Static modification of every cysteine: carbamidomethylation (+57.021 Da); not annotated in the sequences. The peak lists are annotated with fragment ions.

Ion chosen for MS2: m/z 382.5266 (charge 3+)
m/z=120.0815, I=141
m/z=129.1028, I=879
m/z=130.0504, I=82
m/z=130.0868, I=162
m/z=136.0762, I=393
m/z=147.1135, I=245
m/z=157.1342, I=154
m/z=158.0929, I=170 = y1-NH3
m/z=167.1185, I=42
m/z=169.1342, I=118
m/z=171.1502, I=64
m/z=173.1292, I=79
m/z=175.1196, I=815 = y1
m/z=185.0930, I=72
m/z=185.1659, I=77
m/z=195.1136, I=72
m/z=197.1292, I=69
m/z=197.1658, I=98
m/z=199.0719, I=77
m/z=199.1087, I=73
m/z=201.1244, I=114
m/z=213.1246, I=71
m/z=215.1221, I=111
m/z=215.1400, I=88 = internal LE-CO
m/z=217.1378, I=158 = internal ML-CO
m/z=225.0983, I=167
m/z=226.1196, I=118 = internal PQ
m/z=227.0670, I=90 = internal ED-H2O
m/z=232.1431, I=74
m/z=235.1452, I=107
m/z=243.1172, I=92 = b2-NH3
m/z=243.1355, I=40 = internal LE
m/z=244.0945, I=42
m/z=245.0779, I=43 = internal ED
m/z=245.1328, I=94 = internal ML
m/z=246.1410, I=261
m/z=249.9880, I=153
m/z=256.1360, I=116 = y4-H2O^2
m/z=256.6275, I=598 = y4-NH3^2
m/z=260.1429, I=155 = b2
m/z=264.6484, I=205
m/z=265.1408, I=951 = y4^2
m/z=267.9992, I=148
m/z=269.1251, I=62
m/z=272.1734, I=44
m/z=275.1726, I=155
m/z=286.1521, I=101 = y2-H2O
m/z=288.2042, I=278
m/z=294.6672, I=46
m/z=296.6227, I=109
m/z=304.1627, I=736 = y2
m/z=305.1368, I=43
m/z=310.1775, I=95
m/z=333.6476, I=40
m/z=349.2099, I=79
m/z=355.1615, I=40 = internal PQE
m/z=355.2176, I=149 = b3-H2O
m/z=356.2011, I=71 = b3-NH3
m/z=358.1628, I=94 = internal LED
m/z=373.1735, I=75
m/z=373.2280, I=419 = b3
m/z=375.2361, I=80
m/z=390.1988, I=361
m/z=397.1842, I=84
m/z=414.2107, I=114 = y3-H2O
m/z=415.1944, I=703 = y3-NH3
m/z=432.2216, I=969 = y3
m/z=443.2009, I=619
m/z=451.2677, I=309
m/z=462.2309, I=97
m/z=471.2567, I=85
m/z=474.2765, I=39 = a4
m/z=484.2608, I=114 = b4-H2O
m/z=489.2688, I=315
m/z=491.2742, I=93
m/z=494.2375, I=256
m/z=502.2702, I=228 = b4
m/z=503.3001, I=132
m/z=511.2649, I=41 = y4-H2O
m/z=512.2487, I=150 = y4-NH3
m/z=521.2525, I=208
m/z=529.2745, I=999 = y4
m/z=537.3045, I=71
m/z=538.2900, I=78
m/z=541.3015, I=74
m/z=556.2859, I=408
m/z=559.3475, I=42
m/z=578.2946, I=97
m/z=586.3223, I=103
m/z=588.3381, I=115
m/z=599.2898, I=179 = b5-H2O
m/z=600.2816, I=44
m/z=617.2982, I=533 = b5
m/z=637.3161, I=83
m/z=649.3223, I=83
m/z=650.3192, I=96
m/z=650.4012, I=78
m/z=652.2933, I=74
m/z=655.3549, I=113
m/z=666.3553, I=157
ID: KMLEDPQER
Estimated probability: 0.99
Alternative assignments: -
Monoisotopic mass: 1144.5547 Da; Precursor error: +2.9 ppm; Bond coverage: 7 of 8; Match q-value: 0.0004; Neutral mass: 1144.558 Da; Residues whose order the peaks leave open: K1-M2

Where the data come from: Sample origin: Homo sapiens. A375 cells labeled with Siglec-9-APEX2-Fc or mutant bait (biotin-phenol/H2O2), lysed, biotinylated proteins enriched on streptavidin beads, on-bead trypsin digestion, C18 StageTip desalting; label-free LC-MS/MS on Q Exactive. Experimental condition: strain: A375 melanoma cell line; material: cells; extract: streptavidin enrichment of biotinylated proteins. Cleavage enzyme: trypsin. Fragmentation was carried out by HCD, with Q Exactive as the instrument.